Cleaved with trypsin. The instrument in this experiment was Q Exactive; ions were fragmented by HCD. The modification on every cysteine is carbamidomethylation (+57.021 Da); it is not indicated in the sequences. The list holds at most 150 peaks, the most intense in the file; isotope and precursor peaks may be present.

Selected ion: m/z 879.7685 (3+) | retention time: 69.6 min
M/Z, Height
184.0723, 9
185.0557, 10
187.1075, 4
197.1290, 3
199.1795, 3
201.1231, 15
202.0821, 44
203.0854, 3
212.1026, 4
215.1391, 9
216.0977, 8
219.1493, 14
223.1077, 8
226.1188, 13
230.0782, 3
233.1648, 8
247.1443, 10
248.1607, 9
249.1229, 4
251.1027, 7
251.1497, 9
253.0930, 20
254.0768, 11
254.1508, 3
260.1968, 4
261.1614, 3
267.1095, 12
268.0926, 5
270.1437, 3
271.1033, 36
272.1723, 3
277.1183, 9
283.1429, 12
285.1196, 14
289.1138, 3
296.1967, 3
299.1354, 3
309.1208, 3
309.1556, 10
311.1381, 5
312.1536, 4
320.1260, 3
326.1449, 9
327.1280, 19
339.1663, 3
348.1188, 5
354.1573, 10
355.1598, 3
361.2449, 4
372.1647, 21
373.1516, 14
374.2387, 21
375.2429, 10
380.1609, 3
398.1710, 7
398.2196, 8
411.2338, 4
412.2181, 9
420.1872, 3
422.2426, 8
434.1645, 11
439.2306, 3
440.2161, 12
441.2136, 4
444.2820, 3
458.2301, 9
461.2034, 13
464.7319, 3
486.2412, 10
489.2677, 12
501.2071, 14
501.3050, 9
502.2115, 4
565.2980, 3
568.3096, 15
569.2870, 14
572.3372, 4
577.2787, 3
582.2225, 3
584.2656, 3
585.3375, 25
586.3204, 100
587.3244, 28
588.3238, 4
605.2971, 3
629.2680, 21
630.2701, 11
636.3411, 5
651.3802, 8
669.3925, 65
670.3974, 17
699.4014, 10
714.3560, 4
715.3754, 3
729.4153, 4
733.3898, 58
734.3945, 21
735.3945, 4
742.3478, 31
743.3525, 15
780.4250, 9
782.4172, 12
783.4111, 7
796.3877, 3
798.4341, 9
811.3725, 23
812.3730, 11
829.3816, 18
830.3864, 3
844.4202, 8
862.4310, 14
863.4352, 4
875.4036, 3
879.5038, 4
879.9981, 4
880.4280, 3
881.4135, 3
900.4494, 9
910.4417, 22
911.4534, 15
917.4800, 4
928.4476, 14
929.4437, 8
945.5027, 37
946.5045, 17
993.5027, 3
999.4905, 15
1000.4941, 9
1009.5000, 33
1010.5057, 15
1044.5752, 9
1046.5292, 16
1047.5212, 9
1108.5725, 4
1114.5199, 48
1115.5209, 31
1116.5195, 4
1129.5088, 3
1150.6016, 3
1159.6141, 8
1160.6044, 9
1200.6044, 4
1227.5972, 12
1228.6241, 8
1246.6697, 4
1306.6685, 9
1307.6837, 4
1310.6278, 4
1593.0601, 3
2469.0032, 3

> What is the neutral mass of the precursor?
(m/z − 1.00728) × 3 = 2636.284 Da.

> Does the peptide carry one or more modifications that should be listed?
Yes, this peptide carries oxidation on M21.

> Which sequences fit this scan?
AYHEQLSVADITNSVFEPAGM(ox)LTK
ID confidence: 99%

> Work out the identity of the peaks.
y2 +TK 248.1607, y3 +L 361.2449, y5 +GM(ox) 565.2980, y6 +A 636.3411, y7 +P 733.3898, y8 +E 862.4310, y9 +F 1009.5000, y10 +V 1108.5725, b3 +AYH 372.1647, b4 +E 501.2071, b4++ 251.1027, b5 +Q 629.2680, b6 +L 742.3478, b7 +S 829.3816, b8 +V 928.4476, b8++ 464.7319, b9 +A 999.4905, b10 +D 1114.5199, b11 +I 1227.5972, y4-CH4SO 444.2820, y5-CH4SO 501.3050, y6-CH4SO 572.3372, y7-CH4SO 669.3925, y7-H2O 715.3754, y8-CH4SO 798.4341, y8-H2O 844.4202, y9-CH4SO 945.5027, y10-CH4SO 1044.5752, b3-H2O 354.1573, b7-H2O 811.3725, b8-H2O 910.4417, b11-H2O++ 605.2971, b12-H2O 1310.6278, a6 714.3560, a8 900.4494, int(PAG) 226.1188, int(EPAG) 355.1598, int(PAGM(ox)) 373.1516, b4 13C 502.2115, b5 13C 630.2701, y7-CH4SO 13C 670.3974, y7 13C 734.3945, y7 13C2 735.3945, b6 13C 743.3525, b7-H2O 13C 812.3730, b7 13C 830.3864, y8 13C 863.4352, b8 13C 929.4437, y9-CH4SO 13C 946.5045, b9 13C 1000.4941, y9 13C 1010.5057, b10 13C 1115.5209, b10 13C2 1116.5195

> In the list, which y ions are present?
y2, y3, y5, y6, y7, y8, y9 and y10.